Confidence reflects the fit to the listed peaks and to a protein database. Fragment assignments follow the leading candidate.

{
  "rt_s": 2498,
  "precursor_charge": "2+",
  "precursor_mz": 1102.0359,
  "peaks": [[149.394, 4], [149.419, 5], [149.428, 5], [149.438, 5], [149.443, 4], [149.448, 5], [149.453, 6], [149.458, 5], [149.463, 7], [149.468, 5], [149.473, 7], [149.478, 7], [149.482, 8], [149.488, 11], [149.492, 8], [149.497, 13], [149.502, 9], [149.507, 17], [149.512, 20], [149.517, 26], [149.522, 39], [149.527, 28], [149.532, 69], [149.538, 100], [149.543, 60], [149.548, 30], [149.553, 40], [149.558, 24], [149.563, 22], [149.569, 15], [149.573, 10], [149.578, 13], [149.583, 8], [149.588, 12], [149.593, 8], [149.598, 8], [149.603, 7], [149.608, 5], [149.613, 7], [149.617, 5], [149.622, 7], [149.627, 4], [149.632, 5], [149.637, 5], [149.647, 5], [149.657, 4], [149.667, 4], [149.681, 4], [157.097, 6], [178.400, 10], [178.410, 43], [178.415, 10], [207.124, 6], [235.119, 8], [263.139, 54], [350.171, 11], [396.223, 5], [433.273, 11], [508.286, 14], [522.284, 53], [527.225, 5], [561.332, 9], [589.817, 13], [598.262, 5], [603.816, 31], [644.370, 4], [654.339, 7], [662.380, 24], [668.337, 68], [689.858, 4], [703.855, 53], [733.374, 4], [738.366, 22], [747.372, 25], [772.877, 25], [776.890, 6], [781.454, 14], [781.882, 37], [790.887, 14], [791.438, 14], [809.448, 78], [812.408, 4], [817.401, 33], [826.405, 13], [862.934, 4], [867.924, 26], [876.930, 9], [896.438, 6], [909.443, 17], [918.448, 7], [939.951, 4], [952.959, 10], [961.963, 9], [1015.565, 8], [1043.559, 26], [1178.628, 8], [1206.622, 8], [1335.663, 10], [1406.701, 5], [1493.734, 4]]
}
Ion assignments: 263.14 -> y2 +PF, 350.17 -> y3 +S, 433.27 -> b1 +[+304.2071]-Q, 561.33 -> b2 +Q, 662.38 -> b3 +T, 809.45 -> b4 +F, 1043.56 -> b6 +PH, 1206.62 -> b7 +Y, 1335.66 -> b8 +E, 668.34 -> b8^2+, 1406.70 -> b9 +A, 703.86 -> b9^2+, 1493.73 -> b10 +S, 747.37 -> b10^2+, 790.89 -> b11^2+ +S, 826.41 -> b12^2+ +A, 876.93 -> b13^2+ +T, 644.37 -> b3-H2O, 791.44 -> b4-H2O, 738.37 -> b10-H2O^2+, 781.88 -> b11-H2O^2+, 817.40 -> b12-H2O^2+, 867.92 -> b13-H2O^2+, 918.45 -> b14-H2O^2+, 961.96 -> b15-H2O^2+, 781.45 -> a4, 1015.57 -> a6, 1178.63 -> a7, 527.23 -> internal PHYE, 598.26 -> internal PHYEA
ID: [+304.2071]-QQTFPHYEASSATTSPF (confident)
Elemental formula: C93[13C]7H144N22[15N]2O32
Monoisotopic mass: 2202.0554 Da
Cleavages seen: 14 of 16
Species: Homo sapiens
Order not shown by the fragments: P5-H6, P16-F17

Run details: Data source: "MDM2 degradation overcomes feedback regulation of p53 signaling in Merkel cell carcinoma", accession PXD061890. The sample under study is from Homo sapiens. Proteins were digested with trypsin. Fragmentation: HCD; instrument: Orbitrap Fusion Lumos.